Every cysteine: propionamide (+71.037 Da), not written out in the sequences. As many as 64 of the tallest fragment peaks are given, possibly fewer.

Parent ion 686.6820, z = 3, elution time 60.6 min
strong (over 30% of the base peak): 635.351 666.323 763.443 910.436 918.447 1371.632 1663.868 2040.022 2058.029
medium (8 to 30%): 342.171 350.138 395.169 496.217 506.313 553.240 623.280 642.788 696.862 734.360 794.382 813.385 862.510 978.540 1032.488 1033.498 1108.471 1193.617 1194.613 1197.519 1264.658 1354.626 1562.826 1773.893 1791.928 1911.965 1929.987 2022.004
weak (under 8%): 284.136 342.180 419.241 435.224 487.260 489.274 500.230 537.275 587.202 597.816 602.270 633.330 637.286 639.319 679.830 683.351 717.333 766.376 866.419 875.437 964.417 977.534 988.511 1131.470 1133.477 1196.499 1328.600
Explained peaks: 2058.029 [p], 635.351 [y5], 666.323 [b6], 763.443 [y6], 1663.868 [y15], 1562.826 [y14], 553.240 [b5], 794.382 [b7], 862.510 [y7], 506.313 [y4], 395.169 [b3], 1264.658 [y11], 496.217 [b4], 696.862 [y12^2+], 1773.893 [y16-H2O], 1911.965 [y17-NH3], 1791.928 [y16], 1193.617 [y10], 977.534 [y8], 489.274 [y8^2+]
Matches:
* [Acetyl]-SHQTGIQASEDVKEIFAR, probability 0.99
Modifications: acetylation on the N-terminus; Calculated mass: 2057.0178 Da; Mass error: +3.1 ppm; Share of listed intensity explained: 47%; Cleavages seen: 12 of 17; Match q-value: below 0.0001; Source protein: Twinfilin-1 (TWF1, Q12792); Location: 2-19; Organism: Homo sapiens; Observed mass: 2057.024 Da; Order not fixed by the main ion series: S1-H2, S9-E10, I15-R18

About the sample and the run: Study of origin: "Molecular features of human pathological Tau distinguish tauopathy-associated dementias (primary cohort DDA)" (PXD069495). The specimen is from Homo sapiens. The proteins had been digested by trypsin. Instrument: timsTOF Pro.